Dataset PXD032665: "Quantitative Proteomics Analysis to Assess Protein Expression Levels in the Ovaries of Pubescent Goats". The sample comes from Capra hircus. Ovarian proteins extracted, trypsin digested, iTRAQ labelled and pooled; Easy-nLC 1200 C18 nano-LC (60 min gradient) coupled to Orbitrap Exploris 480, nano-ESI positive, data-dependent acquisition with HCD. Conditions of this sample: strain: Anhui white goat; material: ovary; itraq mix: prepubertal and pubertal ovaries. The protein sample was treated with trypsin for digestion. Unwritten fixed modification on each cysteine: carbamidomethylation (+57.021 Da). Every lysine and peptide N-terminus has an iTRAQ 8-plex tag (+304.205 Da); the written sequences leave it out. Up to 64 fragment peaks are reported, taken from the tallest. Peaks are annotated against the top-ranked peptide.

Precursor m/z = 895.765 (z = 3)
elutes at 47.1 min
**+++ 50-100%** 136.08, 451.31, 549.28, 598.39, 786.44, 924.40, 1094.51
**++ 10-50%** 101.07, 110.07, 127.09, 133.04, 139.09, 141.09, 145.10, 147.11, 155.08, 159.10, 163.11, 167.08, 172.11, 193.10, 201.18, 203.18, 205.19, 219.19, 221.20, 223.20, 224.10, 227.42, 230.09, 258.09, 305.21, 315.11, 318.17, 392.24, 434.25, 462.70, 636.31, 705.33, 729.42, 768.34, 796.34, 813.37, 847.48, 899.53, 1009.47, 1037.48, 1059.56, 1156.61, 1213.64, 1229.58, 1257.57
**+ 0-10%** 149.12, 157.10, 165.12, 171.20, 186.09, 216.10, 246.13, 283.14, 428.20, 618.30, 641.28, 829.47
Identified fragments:
immonium Q 101.07
GP-CO internal 127.09
immonium C(cam) 133.04
immonium Y 136.08
GP internal 155.08
QG internal 186.09
SQ internal 216.10
PC-CO internal 230.09
PC internal 258.09
tag ion 305.21
GPC internal 315.11
b1 434.25
y1 451.31
b2 549.28
y2 598.39
b3-H2O 618.30
b3 636.31
y3 729.42
a4 768.34
y4 786.44
b4 796.34
y5 899.53
b5 924.40
b6 1037.48
y6 1059.56
b7 1094.51
y7 1156.61
y8 1213.64
b8 1257.57
Rank 1: EDSCQLGYSQGPCLGMFK (99%)
Elemental formula: C101[13C]14H181N29[15N]2O36S3 | Calculated mass: 2684.2858 Da | Bond coverage: 16 of 17 | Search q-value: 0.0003